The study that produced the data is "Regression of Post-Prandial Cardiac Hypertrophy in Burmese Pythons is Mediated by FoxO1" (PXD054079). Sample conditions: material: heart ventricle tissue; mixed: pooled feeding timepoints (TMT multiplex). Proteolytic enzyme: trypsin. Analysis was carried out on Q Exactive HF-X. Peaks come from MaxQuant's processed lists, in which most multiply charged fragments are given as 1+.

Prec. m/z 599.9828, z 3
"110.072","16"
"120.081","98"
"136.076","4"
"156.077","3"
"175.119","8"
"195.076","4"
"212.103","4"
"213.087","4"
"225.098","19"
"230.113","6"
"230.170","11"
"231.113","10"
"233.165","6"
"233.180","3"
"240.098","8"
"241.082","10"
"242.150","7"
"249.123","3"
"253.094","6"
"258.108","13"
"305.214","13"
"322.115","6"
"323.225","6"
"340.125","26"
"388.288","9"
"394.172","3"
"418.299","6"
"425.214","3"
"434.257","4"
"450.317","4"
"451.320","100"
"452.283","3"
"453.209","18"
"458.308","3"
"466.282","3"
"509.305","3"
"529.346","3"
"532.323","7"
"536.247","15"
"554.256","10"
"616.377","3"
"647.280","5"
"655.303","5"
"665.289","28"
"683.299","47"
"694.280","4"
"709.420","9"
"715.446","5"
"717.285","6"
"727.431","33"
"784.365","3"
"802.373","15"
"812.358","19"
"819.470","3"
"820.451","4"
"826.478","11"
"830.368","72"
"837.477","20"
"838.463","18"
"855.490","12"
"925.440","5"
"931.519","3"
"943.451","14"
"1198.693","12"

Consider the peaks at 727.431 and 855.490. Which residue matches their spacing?
The residue mass of glutamine (Q) is 128.059, which matches the gap of 128.059.

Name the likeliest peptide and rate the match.
SHDLTEFIQEFK(+304.21) (near certain)

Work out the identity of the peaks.
- y1+, 451.320
- y3+, 727.431
- y4+, 855.490
- b2+, 225.098
- b3+, 340.125
- b4+, 453.209
- b5+, 554.256
- b6+, 683.299
- b7+, 830.368
- b8+, 943.451
- y3-H2O+, 709.420
- y4-H2O+, 837.477
- y4-NH3+, 838.463
- b3-H2O+, 322.115
- b5-H2O+, 536.247
- b6-H2O+, 665.289
- b7-H2O+, 812.358
- b8-H2O+, 925.440
- a4+, 425.214
- a6+, 655.303
- a7+, 802.373
- int(QE-CO), 230.113
- int(QE-H2O), 240.098
- int(IQ), 242.150
- int(HD), 253.094
- int(QE), 258.108
- imm H, 110.072
- imm F, 120.081
- tag ion, 305.214

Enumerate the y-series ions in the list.
y1, y3 and y4.

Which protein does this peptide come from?
LOW QUALITY PROTEIN: coiled-coil domain-containing protein 141 (CCDC141, A0A9F2N2T5), residues 188 to 199.

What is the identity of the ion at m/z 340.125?
For m/z 340.125, the assignment is b3+: the first 3 residues (SHD), charge 1+.

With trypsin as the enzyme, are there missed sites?
The peptide contains none.